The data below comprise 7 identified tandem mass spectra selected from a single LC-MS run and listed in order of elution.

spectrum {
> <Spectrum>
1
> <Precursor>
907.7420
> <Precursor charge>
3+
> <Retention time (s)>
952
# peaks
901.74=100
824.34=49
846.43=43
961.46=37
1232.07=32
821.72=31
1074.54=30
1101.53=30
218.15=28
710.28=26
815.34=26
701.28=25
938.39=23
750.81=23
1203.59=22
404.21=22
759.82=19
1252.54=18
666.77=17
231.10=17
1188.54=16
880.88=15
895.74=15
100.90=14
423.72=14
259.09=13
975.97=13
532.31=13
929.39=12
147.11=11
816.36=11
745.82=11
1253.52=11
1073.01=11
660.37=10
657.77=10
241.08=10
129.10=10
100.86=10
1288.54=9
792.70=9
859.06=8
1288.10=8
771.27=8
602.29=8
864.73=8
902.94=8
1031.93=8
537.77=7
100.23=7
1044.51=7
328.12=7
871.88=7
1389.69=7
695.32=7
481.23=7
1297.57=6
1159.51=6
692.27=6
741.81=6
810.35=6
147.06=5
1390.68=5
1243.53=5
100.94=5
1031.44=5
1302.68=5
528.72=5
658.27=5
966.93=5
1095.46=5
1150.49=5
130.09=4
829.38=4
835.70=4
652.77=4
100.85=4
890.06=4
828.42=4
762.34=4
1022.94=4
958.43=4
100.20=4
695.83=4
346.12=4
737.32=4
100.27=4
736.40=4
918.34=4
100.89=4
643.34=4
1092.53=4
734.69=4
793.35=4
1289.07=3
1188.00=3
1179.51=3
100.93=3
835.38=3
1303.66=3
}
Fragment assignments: 901.74: p-H2O+++, 824.34: b14++, 846.43: y8+, 961.46: y9+, 1232.07: y22++, 821.72: y22+++, 1074.54: y10+, 1101.53: y20++, 218.15: y2+, 710.28: b12++, 815.34: b14-H2O++, 701.28: b12-H2O++, 938.39: b16++, 750.81: b13-H2O++, 1203.59: y11+, 404.21: y4+, 759.82: b13++, 1252.54: b22++, 666.77: b11++, 231.10: a2+, 1188.54: y21++, 880.88: b15++, 423.72: y8++, 259.09: b2+, 975.97: y17++, 532.31: y5+, 929.39: b16-H2O++, 147.11: y1+, 1073.01: y19++, 660.37: y6+, 241.08: b2-H2O+, 129.10: y1-H2O+, 792.70: y21+++, 771.27: b7+, 864.73: y23+++, 537.77: y10++, 1044.51: y18++, 328.12: b3-H2O+, 871.88: b15-H2O++, 1389.69: y13+, 481.23: y9++, 1159.51: b20++, 1243.53: b22-H2O++, 528.72: b9-H2O++, 1095.46: b19++, 1150.49: b20-H2O++, 130.09: y1-NH3+, 828.42: y8-H2O+, 346.12: b3+, 918.34: b8+, 643.34: y6-NH3+, 1092.53: y20-H2O++, 1179.51: b21-NH3++
Best match: EESC[+71.0371]GGHFREESVELDGEQKGEAK (highly likely, 90%)
Protein match: succinate dehydrogenase (Celly_1407, F0RHX0) | Precursor neutral mass: 2720.204 Da

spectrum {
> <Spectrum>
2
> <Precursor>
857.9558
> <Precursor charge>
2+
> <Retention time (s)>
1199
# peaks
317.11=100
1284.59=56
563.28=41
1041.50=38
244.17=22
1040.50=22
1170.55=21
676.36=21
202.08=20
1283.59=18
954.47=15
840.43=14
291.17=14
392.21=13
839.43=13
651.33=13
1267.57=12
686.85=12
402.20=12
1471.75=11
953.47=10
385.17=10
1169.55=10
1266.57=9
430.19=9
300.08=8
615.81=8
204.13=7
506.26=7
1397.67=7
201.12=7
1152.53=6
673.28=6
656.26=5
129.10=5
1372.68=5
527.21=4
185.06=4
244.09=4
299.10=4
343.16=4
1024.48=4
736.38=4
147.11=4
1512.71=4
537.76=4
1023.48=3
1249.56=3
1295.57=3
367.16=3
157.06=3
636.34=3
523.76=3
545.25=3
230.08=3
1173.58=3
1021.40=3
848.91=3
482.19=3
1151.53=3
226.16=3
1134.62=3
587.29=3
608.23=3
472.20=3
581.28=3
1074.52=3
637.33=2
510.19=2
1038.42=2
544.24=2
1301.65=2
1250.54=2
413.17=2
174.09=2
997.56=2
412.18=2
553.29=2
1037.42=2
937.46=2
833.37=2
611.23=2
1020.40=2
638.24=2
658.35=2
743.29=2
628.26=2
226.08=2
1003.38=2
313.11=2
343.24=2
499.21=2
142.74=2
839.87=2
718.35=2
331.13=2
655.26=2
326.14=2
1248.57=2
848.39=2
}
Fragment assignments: 563.28: b5-H2O+, 244.17: y2+, 651.33: b13++, 686.85: b14++, 1471.75: b15+, 615.81: b12++, 129.10: a2+, 1372.68: b14+, 244.09: internal DAG, 736.38: b15++, 147.11: y1+, 537.76: b10++, 636.34: y13++, 1173.58: b11+, 226.16: y2-H2O+, 1134.62: y12+, 587.29: b11++, 472.20: b9-H2O++, 581.28: b5+, 1074.52: b10+, 1301.65: b13+, 997.56: y11+, 553.29: a5+, 833.37: b7+, 343.24: y3+, 718.35: b6+
Best match: GVC[+71.0371]LHHDAGLVGAAVPK (highly likely, 90%)
Protein match: Beta-galactosidase (Celly_0405, F0RIB4) | Precursor neutral mass: 1713.897 Da
Likely also present: SNDINESNYLGNTSGK, 2+, precursor 856.89. Ions: 202.08: b2+, 204.13: y2+, 291.17: y3+, 317.11: b3+, 392.21: y4+, 430.19: b4+, 506.26: y5+, 544.24: b5+, 673.28: b6+, 676.36: y7+, 839.43: y8+, 953.47: y9+, 1037.42: b9+, 1040.50: y10+, 1169.55: y11+, 1283.59: y12+

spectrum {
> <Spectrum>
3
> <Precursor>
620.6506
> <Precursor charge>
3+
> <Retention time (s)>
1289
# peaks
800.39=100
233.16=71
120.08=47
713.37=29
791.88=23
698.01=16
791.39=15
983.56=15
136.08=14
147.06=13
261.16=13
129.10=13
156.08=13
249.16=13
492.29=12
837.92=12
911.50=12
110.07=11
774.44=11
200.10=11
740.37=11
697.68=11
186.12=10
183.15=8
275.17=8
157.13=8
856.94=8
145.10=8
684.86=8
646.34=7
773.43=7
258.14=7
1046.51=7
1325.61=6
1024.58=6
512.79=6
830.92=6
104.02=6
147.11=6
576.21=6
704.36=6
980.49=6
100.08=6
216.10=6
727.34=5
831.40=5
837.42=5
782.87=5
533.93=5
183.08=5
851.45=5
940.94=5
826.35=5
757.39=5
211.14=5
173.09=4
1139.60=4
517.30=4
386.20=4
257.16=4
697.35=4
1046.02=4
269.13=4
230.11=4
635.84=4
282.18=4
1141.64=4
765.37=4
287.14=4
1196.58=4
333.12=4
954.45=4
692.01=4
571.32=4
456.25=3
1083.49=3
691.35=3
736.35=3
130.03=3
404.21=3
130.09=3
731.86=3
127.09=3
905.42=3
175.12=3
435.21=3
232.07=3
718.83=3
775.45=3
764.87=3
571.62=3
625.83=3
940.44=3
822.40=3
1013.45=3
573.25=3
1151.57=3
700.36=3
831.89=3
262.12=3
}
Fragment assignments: 800.39: y13++, 233.16: a2+, 120.08: imm. F, 713.37: y12++, 791.88: y13-NH3++, 791.39: y13-H2O++, 261.16: b2+, 129.10: y1-H2O+, 911.50: y7+, 110.07: imm. H, 774.44: y6+, 275.17: y2+, 856.94: y14++, 684.86: y11++, 646.34: y5+, 258.14: y2-NH3+, 1024.58: y8+, 512.79: y8++, 147.11: y1+, 704.36: y12-H2O++, 533.93: y13+++, 1139.60: y9+, 517.30: y4+, 386.20: y3-H2O+, 257.16: y2-H2O+, 269.13: internal GTQ-H2O, 230.11: internal TQ, 287.14: internal GTQ, 1196.58: b10-H2O+, 333.12: internal C[+71.0371]GT, 456.25: y7++, 404.21: y3+, 130.09: y1-NH3+, 435.21: b3+, 232.07: internal C[+71.0371]G, 571.62: y14+++, 625.83: y10-NH3++
Best match: FIC[+71.0371]GTQDIHKELEQK (highly likely, 90%)
Protein match: 2-amino-3-ketobutyrate coenzyme A ligase (kbl, F0RGP3) | Precursor neutral mass: 1858.930 Da

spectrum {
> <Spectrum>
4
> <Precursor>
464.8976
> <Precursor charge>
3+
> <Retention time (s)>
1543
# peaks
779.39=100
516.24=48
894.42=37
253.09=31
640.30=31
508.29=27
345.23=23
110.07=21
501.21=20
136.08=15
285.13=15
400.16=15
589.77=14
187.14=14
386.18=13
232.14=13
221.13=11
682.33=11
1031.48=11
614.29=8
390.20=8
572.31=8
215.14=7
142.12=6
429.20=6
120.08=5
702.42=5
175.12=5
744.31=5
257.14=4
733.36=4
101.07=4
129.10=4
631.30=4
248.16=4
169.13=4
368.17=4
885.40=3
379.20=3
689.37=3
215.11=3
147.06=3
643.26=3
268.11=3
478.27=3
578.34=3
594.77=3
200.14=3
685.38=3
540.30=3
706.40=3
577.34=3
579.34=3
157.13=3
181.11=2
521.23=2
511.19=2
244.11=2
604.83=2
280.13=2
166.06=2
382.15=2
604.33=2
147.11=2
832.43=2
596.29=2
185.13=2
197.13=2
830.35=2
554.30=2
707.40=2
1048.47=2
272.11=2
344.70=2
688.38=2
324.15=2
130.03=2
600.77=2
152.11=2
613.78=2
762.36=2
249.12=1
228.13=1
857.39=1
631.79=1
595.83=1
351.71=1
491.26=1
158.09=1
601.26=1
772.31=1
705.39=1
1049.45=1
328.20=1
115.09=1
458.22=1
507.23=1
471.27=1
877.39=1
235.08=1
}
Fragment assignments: 779.39: y6+, 516.24: y8++, 894.42: y7+, 253.09: internal HD, 640.30: y10++, 508.29: y4+, 345.23: y3+, 110.07: imm. H, 501.21: internal TFHD, 136.08: imm. Y, 285.13: internal FH, 400.16: internal FHD, 589.77: y9++, 187.14: a2+, 386.18: internal TFH, 232.14: y2+, 221.13: internal TF-CO, 682.33: y5+, 1031.48: y8+, 614.29: b5+, 390.20: y6++, 215.14: b2+, 120.08: imm. F, 175.12: y1+, 257.14: internal FH-CO, 631.30: y10-H2O++, 368.17: internal TFH-H2O, 885.40: b7+, 215.11: y2-NH3+, 244.11: internal PC[+71.0371]-CO, 596.29: b5-H2O+, 197.13: b2-H2O+, 272.11: internal PC[+71.0371], 762.36: y6-NH3+, 249.12: internal TF, 857.39: a7+, 631.79: y10-NH3++, 491.26: y4-NH3+, 158.09: y1-NH3+, 507.23: y8-H2O++, 877.39: y7-NH3+
Best match: ITFHDPC[+71.0371]YLGR (highly likely, 90%)
Protein match: Cysteine-rich domain-containing protein (Celly_2605, F0R9S7) | Precursor neutral mass: 1391.671 Da
Likely also present: KEGVSALQVVMTK, 3+, precursor 463.93. Ions: 147.11: y1+, 248.16: y2+, 379.20: y3+, 478.27: y4+, 572.31: b6+, 577.34: y5+, 705.39: y6+

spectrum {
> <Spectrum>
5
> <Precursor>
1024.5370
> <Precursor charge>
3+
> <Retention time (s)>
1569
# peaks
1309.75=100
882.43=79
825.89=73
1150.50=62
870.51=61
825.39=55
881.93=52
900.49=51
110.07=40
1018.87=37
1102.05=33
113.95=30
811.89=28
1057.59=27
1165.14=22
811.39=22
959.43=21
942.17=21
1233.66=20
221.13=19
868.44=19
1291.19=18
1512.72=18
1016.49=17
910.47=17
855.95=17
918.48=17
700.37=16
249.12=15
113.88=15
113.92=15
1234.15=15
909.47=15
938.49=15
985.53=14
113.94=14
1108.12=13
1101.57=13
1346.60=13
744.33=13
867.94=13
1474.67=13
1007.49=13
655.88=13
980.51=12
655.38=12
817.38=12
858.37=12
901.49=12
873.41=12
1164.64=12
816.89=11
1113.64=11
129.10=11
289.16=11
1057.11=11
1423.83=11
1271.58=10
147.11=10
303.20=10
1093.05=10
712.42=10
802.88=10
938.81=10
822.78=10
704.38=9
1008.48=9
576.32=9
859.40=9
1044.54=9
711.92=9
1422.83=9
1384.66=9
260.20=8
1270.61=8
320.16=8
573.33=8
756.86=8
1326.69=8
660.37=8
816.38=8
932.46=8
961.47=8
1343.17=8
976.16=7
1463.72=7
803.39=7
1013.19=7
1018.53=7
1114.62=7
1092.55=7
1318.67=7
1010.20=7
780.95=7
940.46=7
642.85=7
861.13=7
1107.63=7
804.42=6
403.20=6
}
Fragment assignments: 1309.75: y12+, 882.43: b16++ iso1, 825.89: b15++ iso1, 870.51: y8+, 825.39: b15++, 881.93: b16++, 110.07: imm. H, 1018.87: p-NH3+++, 1165.14: y21++ iso1, 959.43: b9+, 221.13: a2+, 1512.72: b14+, 249.12: b2+, 985.53: y9+, 1101.57: b20++, 744.33: b7+, 655.88: y12++ iso1, 655.38: y12++, 858.37: b8+, 901.49: y16++, 873.41: b16-NH3++, 1164.64: y21++, 816.89: b15-H2O++ iso1, 1113.64: y10+, 129.10: y1-H2O+, 1423.83: y13+ iso1, 147.11: y1+, 1093.05: b20-NH3++, 712.42: y13++ iso1, 711.92: y13++, 1422.83: y13+, 1384.66: b13+, 260.20: y2+, 1270.61: b12+, 320.16: b3+, 573.33: y5+, 756.86: b14++, 660.37: y6+, 816.38: b15-H2O++, 1018.53: p-H2O+++, 1092.55: b20-H2O++, 1107.63: y20++, 403.20: b4-H2O+
Best match: TFATADHNTPTINQHLPVKDPLSANQLK (almost certain, 99%)
Mods: none | Theoretical neutral mass: 3070.5836 Da | Backbone bonds with an ion: 17 of 27 | Protein match: 3-isopropylmalate dehydratase (Celly_2759, F0RAZ9) | Precursor neutral mass: 3070.589 Da

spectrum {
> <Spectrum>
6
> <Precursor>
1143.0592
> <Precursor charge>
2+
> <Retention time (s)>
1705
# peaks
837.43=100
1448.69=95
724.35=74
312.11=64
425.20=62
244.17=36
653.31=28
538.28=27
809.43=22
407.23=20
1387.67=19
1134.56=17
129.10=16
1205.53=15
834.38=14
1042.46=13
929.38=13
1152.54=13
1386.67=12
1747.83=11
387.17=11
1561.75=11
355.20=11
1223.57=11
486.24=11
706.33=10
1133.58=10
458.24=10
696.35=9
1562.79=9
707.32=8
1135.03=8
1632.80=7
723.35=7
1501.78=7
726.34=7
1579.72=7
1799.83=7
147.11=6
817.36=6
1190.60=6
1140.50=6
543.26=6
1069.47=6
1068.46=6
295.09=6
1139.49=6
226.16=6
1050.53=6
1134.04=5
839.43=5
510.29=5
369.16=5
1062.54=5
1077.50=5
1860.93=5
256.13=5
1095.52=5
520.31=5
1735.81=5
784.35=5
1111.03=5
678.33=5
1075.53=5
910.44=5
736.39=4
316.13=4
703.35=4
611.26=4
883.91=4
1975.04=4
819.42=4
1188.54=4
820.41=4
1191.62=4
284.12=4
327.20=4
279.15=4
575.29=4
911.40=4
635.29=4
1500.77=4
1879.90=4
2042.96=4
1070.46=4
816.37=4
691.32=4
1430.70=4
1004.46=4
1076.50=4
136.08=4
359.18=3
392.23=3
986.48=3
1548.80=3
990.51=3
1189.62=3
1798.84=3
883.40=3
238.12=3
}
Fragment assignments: 837.43: b7+, 1448.69: y13+, 724.35: b6+, 312.11: b2+, 425.20: b3+, 244.17: y2+, 653.31: b5+, 538.28: b4+, 809.43: a7+, 407.23: y3+, 129.10: y1-H2O+, 1152.54: y10+, 1747.83: y16+, 1223.57: y11+, 706.33: b6-H2O+, 1133.58: b10+, 696.35: a6+, 1632.80: y15+, 147.11: y1+, 1190.60: b11+, 226.16: y2-H2O+, 1134.04: p-H2O++, 510.29: a4+, 1062.54: b9+, 1077.50: y9-H2O+, 1860.93: y17+, 1095.52: y9+, 520.31: y4+, 910.44: y7+, 736.39: y6+, 883.91: b16++ iso1, 819.42: b7-H2O+, 284.12: a2+, 635.29: b5-H2O+, 136.08: imm. Y, 883.40: b16++
Best match: C[+71.0371]HLIDALPQAGGQC[+71.0371]SEIYPK (highly likely, 90%)
Protein match: Ferredoxin--NADP reductase (Celly_0879, F0RD24) | Precursor neutral mass: 2284.104 Da

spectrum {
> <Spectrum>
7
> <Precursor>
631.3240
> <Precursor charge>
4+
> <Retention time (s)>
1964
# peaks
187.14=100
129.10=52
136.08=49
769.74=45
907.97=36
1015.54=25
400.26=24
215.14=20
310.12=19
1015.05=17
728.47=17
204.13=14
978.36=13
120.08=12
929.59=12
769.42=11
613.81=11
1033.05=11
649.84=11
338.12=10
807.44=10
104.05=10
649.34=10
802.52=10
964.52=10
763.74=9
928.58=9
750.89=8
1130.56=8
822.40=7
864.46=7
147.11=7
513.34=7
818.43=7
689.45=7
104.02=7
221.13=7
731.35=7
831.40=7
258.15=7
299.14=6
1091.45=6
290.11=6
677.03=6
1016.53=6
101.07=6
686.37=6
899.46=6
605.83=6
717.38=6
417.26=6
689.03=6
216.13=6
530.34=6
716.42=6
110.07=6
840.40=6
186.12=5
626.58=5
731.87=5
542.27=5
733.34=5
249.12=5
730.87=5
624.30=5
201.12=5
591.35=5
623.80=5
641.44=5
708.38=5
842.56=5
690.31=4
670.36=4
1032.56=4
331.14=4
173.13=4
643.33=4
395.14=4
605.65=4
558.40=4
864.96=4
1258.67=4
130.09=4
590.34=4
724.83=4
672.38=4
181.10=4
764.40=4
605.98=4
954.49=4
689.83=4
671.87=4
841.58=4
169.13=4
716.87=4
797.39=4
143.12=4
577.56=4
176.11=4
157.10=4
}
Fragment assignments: 136.08: imm. Y, 907.97: y15++, 1015.54: y8+, 310.12: a2+, 1015.05: y17++, 338.12: b2+, 807.44: y13++, 964.52: y16++, 750.89: y12++, 1130.56: y9+, 864.46: y14++, 258.15: internal GVT, 677.03: y17+++, 686.37: y11++, 899.46: y15-NH3++, 417.26: y3+, 530.34: y4+, 716.42: y5+, 331.14: internal C[+71.0371]GV, 395.14: b3+, 605.65: y15+++, 1258.67: y10+
Best match: YC[+71.0371]GVTISNLEIKDSPDWLKNR (highly likely, 90%)
Protein match: Phenylalanine--tRNA ligase beta subunit (pheT, F0R9Z1) | Precursor neutral mass: 2521.267 Da

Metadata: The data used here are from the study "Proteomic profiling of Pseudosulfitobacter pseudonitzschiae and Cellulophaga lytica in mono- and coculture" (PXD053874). The study covers Cellulophaga lytica and Pseudosulfitobacter pseudonitzschiae. Sample details: material: cells from agar colonies; medium: RMAR agar (1.2% agar). enzyme=trypsin. The instrument was Orbitrap Exploris 480, and the fragmentation method was HCD.